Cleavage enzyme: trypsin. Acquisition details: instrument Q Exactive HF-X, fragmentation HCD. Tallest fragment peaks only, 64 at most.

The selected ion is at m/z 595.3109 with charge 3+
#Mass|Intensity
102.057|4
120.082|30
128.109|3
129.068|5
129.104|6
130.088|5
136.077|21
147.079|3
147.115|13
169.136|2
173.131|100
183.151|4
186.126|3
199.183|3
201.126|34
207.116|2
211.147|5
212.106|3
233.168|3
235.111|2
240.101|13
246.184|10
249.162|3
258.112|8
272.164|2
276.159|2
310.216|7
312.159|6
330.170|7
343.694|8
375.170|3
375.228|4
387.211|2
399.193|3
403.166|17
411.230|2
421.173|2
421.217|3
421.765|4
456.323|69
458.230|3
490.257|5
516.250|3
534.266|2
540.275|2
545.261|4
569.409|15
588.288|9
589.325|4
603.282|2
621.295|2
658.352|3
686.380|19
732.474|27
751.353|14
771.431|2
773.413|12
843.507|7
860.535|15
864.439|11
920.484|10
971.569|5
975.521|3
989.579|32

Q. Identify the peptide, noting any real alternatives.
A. KNDVMYLFSPVDVEK
Probability: 0.99

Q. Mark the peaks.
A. Imm-E (102.06), Imm-F (120.08), y1-H2O (129.10), y1-NH3 (130.09), Imm-Y (136.08), y1 (147.12), y2 (276.16), internal PVD (312.16), y6++ (343.69), y3 (375.23), y7++ (387.21), internal SPVD (399.19), internal PVDV (411.23), y4 (490.26), internal PVDVE (540.28), b5 (588.29), y5 (589.33), y6 (686.38), b6 (751.35), y7 (773.41), b7 (864.44), y8 (920.48)
Probably co-isolated: SIEQYLPIVK (2+), giving b2 (201.13), y2 (246.18), b3 (330.17), y4 (456.32), b4 (458.23), y5 (569.41), b5 (621.30), y6 (732.47), y7 (860.54), y8 (989.58)